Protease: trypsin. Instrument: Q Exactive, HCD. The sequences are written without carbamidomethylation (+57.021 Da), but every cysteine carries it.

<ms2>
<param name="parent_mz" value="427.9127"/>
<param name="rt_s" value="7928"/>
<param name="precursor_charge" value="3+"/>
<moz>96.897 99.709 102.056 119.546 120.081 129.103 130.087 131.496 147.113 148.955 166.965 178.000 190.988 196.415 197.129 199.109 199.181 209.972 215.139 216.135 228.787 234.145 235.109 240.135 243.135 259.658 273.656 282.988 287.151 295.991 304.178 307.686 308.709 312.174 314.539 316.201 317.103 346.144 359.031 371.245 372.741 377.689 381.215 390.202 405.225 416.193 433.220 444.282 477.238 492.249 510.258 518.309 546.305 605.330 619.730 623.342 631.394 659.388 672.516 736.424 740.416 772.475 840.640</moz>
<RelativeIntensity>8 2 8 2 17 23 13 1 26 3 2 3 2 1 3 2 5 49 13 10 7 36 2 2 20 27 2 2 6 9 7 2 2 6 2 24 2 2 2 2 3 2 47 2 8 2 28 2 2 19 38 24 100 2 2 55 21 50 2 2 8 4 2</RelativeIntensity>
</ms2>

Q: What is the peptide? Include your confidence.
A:
- FRELILEFSK	confident

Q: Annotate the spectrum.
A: 102.056 [immonium E] | 120.081 [immonium F] | 129.103 [y1-H2O] | 130.087 [y1-NH3] | 147.113 [y1] | 215.139 [EL-CO internal] | 216.135 [y2-H2O] | 234.145 [y2] | 235.109 [FS internal] | 243.135 [EL internal] | 273.656 [b4++] | 287.151 [b2-NH3] | 304.178 [b2] | 312.174 [y5++] | 381.215 [y3] | 390.202 [LEF internal] | 405.225 [a3] | 416.193 [b3-NH3] | 433.220 [b3] | 477.238 [LEFS internal] | 492.249 [y4-H2O] | 510.258 [y4] | 518.309 [a4] | 546.305 [b4] | 605.330 [y5-H2O] | 623.342 [y5] | 631.394 [a5] | 659.388 [b5] | 736.424 [y6] | 772.475 [b6]

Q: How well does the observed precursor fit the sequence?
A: From the calculated m/z, 427.9116, an error of +2.6 ppm follows.

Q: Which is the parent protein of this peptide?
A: Epidermal growth factor receptor (Egfr, Q01279), residues 963 to 972.

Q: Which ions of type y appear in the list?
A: y1, y2, y3, y4, y5 and y6.

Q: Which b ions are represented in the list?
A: b2, b3, b4, b5 and b6.